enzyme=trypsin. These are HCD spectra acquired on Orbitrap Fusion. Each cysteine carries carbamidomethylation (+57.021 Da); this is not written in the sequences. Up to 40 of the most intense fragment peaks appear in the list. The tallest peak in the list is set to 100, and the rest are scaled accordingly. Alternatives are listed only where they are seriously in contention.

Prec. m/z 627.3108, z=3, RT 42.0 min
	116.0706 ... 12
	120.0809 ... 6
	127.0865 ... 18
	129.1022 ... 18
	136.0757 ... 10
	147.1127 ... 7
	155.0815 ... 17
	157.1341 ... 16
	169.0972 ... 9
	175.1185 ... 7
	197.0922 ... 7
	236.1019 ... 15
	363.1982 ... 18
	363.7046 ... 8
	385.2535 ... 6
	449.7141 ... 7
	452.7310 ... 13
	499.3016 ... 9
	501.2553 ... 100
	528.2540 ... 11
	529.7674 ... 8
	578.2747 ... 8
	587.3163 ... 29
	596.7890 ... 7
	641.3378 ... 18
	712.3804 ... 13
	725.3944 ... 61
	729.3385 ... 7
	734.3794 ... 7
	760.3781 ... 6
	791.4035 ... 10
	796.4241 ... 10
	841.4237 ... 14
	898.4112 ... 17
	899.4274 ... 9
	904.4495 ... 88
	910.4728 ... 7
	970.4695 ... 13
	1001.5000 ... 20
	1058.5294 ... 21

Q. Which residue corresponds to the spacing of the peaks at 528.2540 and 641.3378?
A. The interval measures 113.0838 and matches leucine or isoleucine (L/I), residue mass 113.0841.

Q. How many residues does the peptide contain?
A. 16 residues.

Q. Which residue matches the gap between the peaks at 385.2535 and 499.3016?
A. The distance between the peaks is 114.0481, which fits the residue mass of asparagine (N), 114.0429.

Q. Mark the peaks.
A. 175.1185 y1 +R | 385.2535 y3 +PL | 499.3016 y4 +N | 725.3944 y6 +PE | 363.1982 y6++ | 796.4241 y7 +A | 910.4728 y8 +N | 528.2540 b4 | 641.3378 b5 +L | 712.3804 b6 +A | 841.4237 b7 +E | 970.4695 b8 +E | 578.2747 b10++ +NA | 136.0757 immonium Y

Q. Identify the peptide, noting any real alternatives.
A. HYQVLAEENAPENPLR (fairly confident, 90%)

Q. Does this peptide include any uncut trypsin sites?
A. None were missed.

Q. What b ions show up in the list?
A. b4, b5, b6, b7, b8 and b10.

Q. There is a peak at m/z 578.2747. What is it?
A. The ion b10++ gives the peak at m/z 578.2747; it corresponds to the first 10 residues (HYQVLAEENA), charge 2+.